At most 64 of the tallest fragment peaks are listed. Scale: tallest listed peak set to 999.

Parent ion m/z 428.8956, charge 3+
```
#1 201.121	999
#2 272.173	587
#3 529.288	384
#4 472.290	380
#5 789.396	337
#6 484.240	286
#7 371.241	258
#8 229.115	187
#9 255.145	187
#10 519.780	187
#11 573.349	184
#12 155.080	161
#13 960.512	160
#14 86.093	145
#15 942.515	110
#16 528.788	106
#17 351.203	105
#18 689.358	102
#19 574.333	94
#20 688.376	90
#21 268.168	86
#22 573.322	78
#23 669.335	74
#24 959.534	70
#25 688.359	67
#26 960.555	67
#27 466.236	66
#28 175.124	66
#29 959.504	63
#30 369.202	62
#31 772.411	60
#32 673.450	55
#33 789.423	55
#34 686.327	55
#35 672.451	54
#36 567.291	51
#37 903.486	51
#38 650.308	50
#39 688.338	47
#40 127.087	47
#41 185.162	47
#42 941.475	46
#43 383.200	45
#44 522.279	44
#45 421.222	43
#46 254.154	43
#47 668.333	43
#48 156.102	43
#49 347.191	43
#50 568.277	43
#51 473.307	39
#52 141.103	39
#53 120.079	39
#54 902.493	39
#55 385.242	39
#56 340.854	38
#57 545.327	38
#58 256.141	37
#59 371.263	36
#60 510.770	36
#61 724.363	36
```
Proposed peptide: DIPGLTDTTVPR [secure, 99%]
PTMs: none | Elemental formula: C55H93N15O20 | Mass error: -5.6 ppm | Share of listed intensity explained: 50% | Taxon: Homo sapiens | Order taken from the database: D1-I2, D7-T8, P11-R12
Explained peaks:
272.173: y2
371.241: y3
472.290: y4
688.359: y6
789.423: y7
902.493: y8
959.504: y9
528.788: y10++
229.115: b2
383.200: b4
255.145: y2-NH3
519.780: y10-H2O++
201.121: a2
268.168: internal-IPG
484.240: internal-PGLTD

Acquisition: The sample was sourced from Homo sapiens. Digestion of the proteins employed trypsin. Measurements were performed with TripleTOF 5600 as the instrument.